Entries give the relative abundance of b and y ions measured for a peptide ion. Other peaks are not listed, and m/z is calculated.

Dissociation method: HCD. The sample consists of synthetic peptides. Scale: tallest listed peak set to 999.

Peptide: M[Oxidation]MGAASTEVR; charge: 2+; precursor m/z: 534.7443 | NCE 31
175.119 120 y1
274.187 120 y2
279.083 340 b2
336.105 180 b3
403.230 30 y3
407.142 110 b4
478.179 20 b5
504.278 80 y4
591.310 320 y5
662.347 400 y6
733.384 290 y7
790.405 999 y8
921.446 160 y9

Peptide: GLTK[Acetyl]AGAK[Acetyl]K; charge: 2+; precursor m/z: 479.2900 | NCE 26
147.113 140 y1
171.113 270 b2
272.160 250 b3
317.218 100 y2
343.713 120 y6++
388.255 70 y3
394.237 909 y7++
442.266 50 b4
445.277 709 y4
450.779 60 y8++
513.303 70 b5
516.314 999 y5
570.325 10 b6
641.362 30 b7
686.420 360 y6
787.467 490 y7
811.467 30 b8

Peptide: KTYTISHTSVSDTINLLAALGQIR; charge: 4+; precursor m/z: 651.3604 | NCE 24
175.119 50 y1
288.203 50 y2
293.687 30 y5++
329.206 20 y6++
364.724 30 y7++
416.262 90 y3
421.266 40 y8++
466.745 10 b8++
473.283 999 y4
474.568 10 b13+++
512.263 70 b14+++
550.277 140 b15+++
559.796 20 b10++
586.367 400 y5
587.972 410 b16+++
607.345 10 b5
625.667 400 b17+++
649.346 430 b18+++
657.404 519 y6
660.825 30 b12++
673.025 100 b19+++
711.349 240 b13++
728.441 729 y7
767.891 190 b14++
824.912 899 b15++
841.525 180 y8
881.455 699 b16++
937.997 110 b17++
954.609 20 y9
973.515 100 b18++
1009.034 190 b19++
1068.652 20 y10

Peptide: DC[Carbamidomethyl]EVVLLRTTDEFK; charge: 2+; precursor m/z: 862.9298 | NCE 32
147.113 370 y1
276.065 480 b2
294.181 679 y2
405.107 999 b3
423.224 230 y3
504.176 589 b4
538.251 70 y4
561.811 50 y9++
603.244 220 b5
611.346 70 y10++
639.298 40 y5
660.880 170 y11++
716.328 140 b6
725.401 130 y12++
740.346 100 y6
805.416 430 y13++
896.447 260 y7
985.514 80 b8
1009.531 370 y8
1086.561 30 b9
1122.615 599 y9
1187.609 100 b10
1221.684 659 y10
1302.636 480 b11
1320.752 220 y11
1431.678 410 b12
1449.795 110 y12
1578.747 80 b13